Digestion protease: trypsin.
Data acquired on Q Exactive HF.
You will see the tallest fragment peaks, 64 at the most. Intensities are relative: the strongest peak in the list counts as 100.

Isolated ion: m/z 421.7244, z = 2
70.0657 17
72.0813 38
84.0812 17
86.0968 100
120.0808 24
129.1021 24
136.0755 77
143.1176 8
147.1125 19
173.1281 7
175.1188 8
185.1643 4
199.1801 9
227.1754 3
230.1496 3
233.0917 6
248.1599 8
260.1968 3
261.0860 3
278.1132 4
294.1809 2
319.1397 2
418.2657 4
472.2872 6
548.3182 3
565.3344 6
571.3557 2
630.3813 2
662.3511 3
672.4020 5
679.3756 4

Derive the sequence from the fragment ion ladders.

The precursor's neutral mass is 841.434 Da, given m/z 421.7244 and charge 2+.

Take water plus a proton (19.018) as the start and read the y series from the C-terminus:
y1 147.1125: +128.0947 = K
y2 248.1599: +101.0474 = T
y4 418.2657: +170.1058 = tentatively A + V, or G + L/I, order unknown
y5 565.3344: +147.0687 = F
y6 679.3756: +114.0412 = N
From: last y ion; to: whole peptide (MH+); difference: 163.07 = Y

Combined: YNF[170.1058]TK. These steps give only the mass of each gap.

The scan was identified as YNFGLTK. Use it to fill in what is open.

- GL: calculated 170.106, observed 170.1058
Peptide mass: 841.433 Da (calculated).

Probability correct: 0.99
Assigned peaks:
* 84.0812 = Imm-K-NH3
* 86.0968 = Imm-L/I
* 120.0808 = Imm-F
* 129.1021 = y1-H2O
* 136.0755 = Imm-Y
* 147.1125 = y1
* 230.1496 = y2-H2O
* 248.1599 = y2
* 261.0860 = b2-NH3
* 278.1132 = b2
* 319.1397 = internal-NFG
* 418.2657 = y4
* 565.3344 = y5
* 662.3511 = y6-NH3
* 679.3756 = y6